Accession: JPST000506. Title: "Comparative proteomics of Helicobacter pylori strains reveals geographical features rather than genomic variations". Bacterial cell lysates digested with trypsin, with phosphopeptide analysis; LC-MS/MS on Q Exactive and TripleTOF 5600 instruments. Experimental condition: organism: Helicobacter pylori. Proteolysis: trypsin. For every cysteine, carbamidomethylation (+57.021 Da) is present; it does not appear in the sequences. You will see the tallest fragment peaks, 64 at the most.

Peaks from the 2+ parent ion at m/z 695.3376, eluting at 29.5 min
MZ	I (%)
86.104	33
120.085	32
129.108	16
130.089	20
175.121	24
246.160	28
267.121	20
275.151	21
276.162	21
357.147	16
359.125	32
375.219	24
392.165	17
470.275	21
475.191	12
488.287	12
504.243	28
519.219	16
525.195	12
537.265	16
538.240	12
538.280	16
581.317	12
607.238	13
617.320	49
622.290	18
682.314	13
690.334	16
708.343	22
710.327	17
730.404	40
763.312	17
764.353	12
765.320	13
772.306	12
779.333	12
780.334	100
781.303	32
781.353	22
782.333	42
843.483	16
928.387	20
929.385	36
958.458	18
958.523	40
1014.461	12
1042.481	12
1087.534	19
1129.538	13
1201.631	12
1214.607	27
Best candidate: TSNEDLILEEAR
Confidence in the match: very high
PTMs: none | Elemental formula: C57H96N16O24 | Calculated monoisotopic mass: 1388.6783 Da | Explained intensity: 25% | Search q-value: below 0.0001 | From protein: UvrABC system protein C (uvrC, P56428) | Residues: 372-383 | Precursor neutral mass: 1388.661 Da
Labelled peaks: 175.121 -> y1, 246.160 -> y2, 359.125 -> int(NED), 504.243 -> y4, 617.320 -> y5, 730.404 -> y6, 843.483 -> y7, 958.523 -> y8, 1087.534 -> y9, 1201.631 -> y10